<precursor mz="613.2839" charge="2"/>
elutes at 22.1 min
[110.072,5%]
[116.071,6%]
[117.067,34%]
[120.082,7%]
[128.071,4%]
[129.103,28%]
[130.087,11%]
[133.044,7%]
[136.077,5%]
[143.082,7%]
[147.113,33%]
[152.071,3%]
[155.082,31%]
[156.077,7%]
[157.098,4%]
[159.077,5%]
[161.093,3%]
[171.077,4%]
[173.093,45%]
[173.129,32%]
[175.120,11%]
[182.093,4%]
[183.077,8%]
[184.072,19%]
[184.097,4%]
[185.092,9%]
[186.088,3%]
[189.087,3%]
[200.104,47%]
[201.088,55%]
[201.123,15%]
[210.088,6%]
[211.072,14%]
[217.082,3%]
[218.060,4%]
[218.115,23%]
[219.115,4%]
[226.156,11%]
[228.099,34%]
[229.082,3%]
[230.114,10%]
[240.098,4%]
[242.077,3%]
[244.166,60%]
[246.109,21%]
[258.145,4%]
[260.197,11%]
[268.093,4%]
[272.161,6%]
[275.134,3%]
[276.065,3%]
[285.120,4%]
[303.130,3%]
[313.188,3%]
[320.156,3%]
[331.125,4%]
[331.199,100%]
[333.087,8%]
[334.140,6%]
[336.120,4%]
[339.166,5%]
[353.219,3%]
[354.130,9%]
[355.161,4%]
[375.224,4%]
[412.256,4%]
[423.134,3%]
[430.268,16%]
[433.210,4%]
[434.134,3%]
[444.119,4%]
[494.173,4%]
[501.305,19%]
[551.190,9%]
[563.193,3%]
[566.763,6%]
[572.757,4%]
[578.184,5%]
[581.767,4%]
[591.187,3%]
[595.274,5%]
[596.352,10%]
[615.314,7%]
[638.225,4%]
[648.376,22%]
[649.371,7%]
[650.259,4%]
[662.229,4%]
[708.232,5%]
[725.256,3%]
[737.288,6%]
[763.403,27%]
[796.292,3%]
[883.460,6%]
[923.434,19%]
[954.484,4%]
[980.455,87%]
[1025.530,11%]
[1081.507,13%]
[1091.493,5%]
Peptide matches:
#1 [Carbamidomethyl]-STGC[Carbamidomethyl]DFAVSPK, medium
Identified fragments: 331.199 = y(3); 980.455 = y(9); 244.166 = y(2); 228.099 = b(2)-H2O; 117.067 = a(1); 147.113 = y(1); 129.103 = y(1)-H2O; 763.403 = y(7); 218.115 = a(2); 648.376 = y(6); 246.109 = b(2); 501.305 = y(5); 923.434 = y(8); 430.268 = y(4); 1081.507 = y(10); 130.087 = y(1)-NH3; 226.156 = y(2)-H2O; 185.092 = SP internal; 333.087 = GC[Carbamidomethyl]D internal; 133.044 = Imm-C(cam); 120.082 = Imm-F; 334.140 = DFA internal; 578.184 = b(5); 159.077 = TG internal; 433.210 = DFAV internal; 285.120 = b(3)-H2O; 157.098 = SP-CO internal; 218.060 = GC[Carbamidomethyl] internal; 412.256 = y(4)-H2O; 219.115 = FA internal; 494.173 = C[Carbamidomethyl]DFA internal; 258.145 = AVS internal; 313.188 = y(3)-H2O; 275.134 = a(3); 434.134 = TGC[Carbamidomethyl]D internal; 423.134 = C[Carbamidomethyl]DF internal; 725.256 = b(6); 276.065 = C[Carbamidomethyl]D internal; 796.292 = b(7); 303.130 = b(3)

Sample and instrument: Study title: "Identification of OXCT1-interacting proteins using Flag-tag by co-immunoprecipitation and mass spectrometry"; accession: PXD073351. Organism(s): Homo sapiens. Flag immunoprecipitation from Huh7 cells, Flag peptide elution, SDS-PAGE with Coomassie staining, band excision, TCEP reduction, iodoacetamide alkylation, in-gel trypsin digestion; LC-MS/MS on Q Exactive HF-X. Sample conditions: strain: Huh7; material: cells; extract: Flag immunoprecipitate, in-gel trypsin digest. The enzyme used for digestion was trypsin. The spectra come from Q Exactive HF-X, and fragmentation was by HCD.